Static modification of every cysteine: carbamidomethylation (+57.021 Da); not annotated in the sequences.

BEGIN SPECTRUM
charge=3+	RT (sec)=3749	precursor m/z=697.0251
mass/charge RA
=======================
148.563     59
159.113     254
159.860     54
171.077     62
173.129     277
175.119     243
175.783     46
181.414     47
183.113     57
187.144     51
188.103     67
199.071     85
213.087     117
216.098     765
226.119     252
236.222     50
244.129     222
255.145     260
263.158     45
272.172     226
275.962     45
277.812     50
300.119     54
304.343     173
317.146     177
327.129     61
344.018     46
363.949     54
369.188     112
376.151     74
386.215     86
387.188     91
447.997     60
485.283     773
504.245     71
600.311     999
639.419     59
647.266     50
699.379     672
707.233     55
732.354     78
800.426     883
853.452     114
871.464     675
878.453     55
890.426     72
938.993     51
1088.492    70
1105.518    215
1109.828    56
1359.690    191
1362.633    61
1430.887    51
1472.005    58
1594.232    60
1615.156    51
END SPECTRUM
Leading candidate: TNTGLDKPDYLATVDVNPR
Certainty: 0.99
Precursor mass error: +2.3 ppm
Matched intensity: 75%
Backbone bonds with an ion: 12 of 18
Order not fixed by the main ion series: T1-N2, G4-K7, P8-Y10
Matched peaks: y1+ at 175.119 | a2+ at 188.103 | b2-NH3+ at 199.071 | int. PD at 213.087 | b2+ at 216.098 | int. DK at 244.129 | y2-NH3+ at 255.145 | y2+ at 272.172 | b3-NH3+ at 300.119 | b3+ at 317.146 | y3-NH3+ at 369.188 | int. PDY at 376.151 | y3+ at 386.215 | int. TGLD at 387.188 | y4+ at 485.283 | int. KPDY at 504.245 | y5+ at 600.311 | y6+ at 699.379 | y7+ at 800.426 | y8-H2O+ at 853.452 | y8+ at 871.464 | y16-NH3++ at 878.453 | b10-NH3+ at 1088.492 | b10+ at 1105.518 | y12+ at 1359.690

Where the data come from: Proteins were cut into peptides with trypsin. Data acquired on Q Exactive.